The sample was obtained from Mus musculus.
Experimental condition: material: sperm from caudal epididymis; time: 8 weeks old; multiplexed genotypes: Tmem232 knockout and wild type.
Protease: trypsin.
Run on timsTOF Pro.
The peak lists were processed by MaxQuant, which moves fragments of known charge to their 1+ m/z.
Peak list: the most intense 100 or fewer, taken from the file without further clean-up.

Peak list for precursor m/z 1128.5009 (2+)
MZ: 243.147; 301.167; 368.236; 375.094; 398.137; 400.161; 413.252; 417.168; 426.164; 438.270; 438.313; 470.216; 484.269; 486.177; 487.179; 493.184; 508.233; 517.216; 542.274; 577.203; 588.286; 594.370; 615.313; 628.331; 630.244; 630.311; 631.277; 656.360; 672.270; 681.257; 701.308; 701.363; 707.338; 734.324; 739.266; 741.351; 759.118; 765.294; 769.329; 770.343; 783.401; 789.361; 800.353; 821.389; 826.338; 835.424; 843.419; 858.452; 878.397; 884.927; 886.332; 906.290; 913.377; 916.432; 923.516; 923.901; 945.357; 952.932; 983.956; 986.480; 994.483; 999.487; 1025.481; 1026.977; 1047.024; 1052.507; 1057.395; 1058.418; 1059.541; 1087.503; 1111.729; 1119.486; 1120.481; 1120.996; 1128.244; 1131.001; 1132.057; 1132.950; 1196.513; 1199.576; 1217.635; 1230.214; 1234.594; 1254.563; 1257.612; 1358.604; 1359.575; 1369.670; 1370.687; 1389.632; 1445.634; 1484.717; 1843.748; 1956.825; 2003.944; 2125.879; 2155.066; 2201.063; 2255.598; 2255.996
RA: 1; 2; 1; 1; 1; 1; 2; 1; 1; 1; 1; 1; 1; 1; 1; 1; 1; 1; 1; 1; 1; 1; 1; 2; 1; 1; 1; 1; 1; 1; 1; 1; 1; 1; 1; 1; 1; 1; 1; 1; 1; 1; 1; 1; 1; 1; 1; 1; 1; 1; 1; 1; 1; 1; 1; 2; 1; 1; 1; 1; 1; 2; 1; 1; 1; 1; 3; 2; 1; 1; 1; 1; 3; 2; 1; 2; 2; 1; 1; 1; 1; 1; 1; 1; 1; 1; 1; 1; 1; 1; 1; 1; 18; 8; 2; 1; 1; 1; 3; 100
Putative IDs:
  WLIPDSADTTVGNSDC(+57.02)AYDR (good, 90%)
Mods: carbamidomethylation on C16
Molecular formula: C95H142N26O36S
Monoisotopic mass: 2254.9801 Da
Backbone bonds with an ion: 6 of 19
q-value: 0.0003
Protein match: Deoxyribonuclease-1-like 2 (Dnase1l2, Q9D1G0)
Protein positions: 210-229
Taxon: Mus musculus
Measured neutral mass: 2254.987 Da
Order taken from the database: W1-L2, P4-A7, D8-T9, T10-V11, G12-N13, S14-R20
Peaks accounted for:
413.252 → b3
783.401 → b7
886.332 → y7
913.377 → y17-H2O^2
999.487 → b9
1057.395 → y9
1119.486 → precursor-H2O^2
1199.576 → b11
1843.748 → y17
1956.825 → y18